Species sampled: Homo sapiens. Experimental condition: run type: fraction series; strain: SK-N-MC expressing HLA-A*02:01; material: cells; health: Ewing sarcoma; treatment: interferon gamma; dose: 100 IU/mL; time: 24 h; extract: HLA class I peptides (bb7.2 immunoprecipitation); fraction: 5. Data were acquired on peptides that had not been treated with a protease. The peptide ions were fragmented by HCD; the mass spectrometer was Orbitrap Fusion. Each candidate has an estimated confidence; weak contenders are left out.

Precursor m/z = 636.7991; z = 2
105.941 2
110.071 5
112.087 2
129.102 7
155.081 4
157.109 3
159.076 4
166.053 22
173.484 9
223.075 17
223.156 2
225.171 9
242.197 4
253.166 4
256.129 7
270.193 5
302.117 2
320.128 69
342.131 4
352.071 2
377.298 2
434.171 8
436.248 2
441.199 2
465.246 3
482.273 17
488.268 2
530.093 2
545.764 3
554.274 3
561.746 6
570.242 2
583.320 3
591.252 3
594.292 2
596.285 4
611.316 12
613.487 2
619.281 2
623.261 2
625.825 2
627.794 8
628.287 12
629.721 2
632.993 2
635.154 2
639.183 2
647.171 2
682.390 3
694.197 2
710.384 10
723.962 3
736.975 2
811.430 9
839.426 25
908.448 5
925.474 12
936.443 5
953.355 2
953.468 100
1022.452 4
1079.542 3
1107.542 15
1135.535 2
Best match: RLPDEVENPGM(ox)
Confidence in the match: 0.99
Alternative assignments: -
Modified residues: oxidation on M11; Chemical formula: C52H85N15O20S; Monoisotopic mass: 1271.5816 Da; Error: +1.6 ppm; Matched intensity: 80%; Bonds covered: 8 of 10; Measured neutral mass: 1271.584 Da; Residues whose order the peaks leave open: R1-L2, P3-D4
Ions assigned:
- Imm-R-NH3, 112.087
- int(PG), 155.081
- y2-CH4SO, 159.076
- y1, 166.053
- y2, 223.075
- a2, 242.197
- b2-NH3, 253.166
- y3-CH4SO, 256.129
- b2, 270.193
- y3-H2O, 302.117
- y3, 320.128
- int(PDE), 342.131
- y4, 434.171
- int(PDEV), 441.199
- b4-NH3, 465.246
- b4, 482.273
- b10-NH3^2+, 545.764
- b10^2+, 554.274
- int(PDEVE), 570.242
- a5, 583.320
- b5-NH3, 594.292
- b5, 611.316
- precursor-H2O^2+, 627.794
- precursor-NH3^2+, 628.287
- a6, 682.390
- b6, 710.384
- a7, 811.430
- b7, 839.426
- a8, 925.474
- b8-NH3, 936.443
- b8, 953.468
- a10, 1079.542
- b10, 1107.542